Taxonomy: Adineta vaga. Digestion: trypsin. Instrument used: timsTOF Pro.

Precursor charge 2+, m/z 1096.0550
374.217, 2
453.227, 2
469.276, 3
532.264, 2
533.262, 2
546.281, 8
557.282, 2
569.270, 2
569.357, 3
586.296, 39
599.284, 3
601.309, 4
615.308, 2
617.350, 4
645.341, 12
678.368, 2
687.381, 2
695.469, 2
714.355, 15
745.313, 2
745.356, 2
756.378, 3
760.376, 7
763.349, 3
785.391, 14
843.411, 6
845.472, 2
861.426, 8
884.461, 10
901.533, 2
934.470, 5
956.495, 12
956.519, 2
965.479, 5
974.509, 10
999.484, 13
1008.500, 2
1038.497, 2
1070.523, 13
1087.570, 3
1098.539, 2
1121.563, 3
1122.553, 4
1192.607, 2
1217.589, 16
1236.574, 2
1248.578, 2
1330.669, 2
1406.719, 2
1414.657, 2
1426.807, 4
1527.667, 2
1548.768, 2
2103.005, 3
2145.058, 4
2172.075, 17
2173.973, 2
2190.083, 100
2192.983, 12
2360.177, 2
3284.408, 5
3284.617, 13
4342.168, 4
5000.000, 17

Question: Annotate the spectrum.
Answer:
m/z 374.22: y3
m/z 586.30: y5
m/z 714.36: y6
m/z 785.39: y7
m/z 884.46: y8
m/z 999.48: y9
m/z 1070.52: y10
m/z 1217.59: y11
m/z 1330.67: y12
m/z 546.28: b5
m/z 645.34: b6
m/z 760.38: b7
m/z 861.43: b8
m/z 974.51: b9
m/z 1121.56: b10
m/z 1192.61: b11
m/z 1406.72: b13
m/z 569.27: y5-NH3
m/z 965.48: y18-NH3++
m/z 843.41: b8-H2O
m/z 956.50: b9-H2O
m/z 617.35: a6

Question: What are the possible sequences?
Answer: MLIGMVDTIFADVAQPDQAR
Confidence in the match: confident
Could also be: n/a

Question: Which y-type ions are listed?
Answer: y3, y5, y6, y7, y8, y9, y10, y11 and y12.

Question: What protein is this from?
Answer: rRNA 2'-O-methyltransferase fibrillarin (EDS130_LOCUS25507, A0A814QCR4, Adineta ricciae), residues 214 to 233; the same sequence is also encoded elsewhere (other genes: 7).

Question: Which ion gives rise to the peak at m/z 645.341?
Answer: m/z 645.341 is identified as b6, representing the first 6 residues (MLIGMV), charge 1+.

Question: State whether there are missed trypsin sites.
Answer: Zero.